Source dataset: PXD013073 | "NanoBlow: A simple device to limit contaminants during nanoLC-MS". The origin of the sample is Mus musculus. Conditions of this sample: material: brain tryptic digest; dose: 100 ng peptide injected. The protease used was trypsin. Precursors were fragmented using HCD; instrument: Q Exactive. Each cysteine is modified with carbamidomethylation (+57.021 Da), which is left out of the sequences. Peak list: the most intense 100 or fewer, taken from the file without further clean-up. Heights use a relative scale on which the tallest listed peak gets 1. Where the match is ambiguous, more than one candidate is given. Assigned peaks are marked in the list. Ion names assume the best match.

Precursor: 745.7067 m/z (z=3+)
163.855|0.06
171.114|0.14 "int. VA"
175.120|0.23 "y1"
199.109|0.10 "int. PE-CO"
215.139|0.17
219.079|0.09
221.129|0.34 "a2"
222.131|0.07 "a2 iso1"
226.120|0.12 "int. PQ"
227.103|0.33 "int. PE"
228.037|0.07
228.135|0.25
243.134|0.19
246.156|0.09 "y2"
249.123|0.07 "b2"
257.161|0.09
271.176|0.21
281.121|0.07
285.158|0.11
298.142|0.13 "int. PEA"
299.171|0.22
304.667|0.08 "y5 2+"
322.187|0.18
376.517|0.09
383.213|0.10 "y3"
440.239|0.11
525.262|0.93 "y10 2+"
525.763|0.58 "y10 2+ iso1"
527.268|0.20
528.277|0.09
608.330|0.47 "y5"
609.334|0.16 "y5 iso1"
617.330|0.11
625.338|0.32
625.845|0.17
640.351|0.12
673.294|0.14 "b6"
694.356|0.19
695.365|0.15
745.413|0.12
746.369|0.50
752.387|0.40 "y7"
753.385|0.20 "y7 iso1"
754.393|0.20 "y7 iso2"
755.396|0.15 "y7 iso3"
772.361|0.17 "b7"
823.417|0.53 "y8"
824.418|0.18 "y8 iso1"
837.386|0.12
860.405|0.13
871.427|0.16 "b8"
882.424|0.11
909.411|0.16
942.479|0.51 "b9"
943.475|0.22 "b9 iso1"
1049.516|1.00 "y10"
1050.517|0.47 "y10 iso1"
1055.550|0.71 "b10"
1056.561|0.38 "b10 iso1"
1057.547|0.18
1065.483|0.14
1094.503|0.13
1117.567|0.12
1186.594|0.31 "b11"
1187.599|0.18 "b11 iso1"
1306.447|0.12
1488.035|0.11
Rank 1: TFTGEHVVALMPEAGSPQHAR
Estimated confidence: very strong
Close rivals: none found
Elemental formula: C97H151N29O30S
Precursor mass error: +3.6 ppm
Share of listed intensity explained: 66%
Backbone bonds with an ion: 13 of 20
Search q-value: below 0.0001
Source protein: Ganglioside-induced differentiation-associated protein 1-like 1 (Gdap1l1, Q8VE33)
Location: 124-144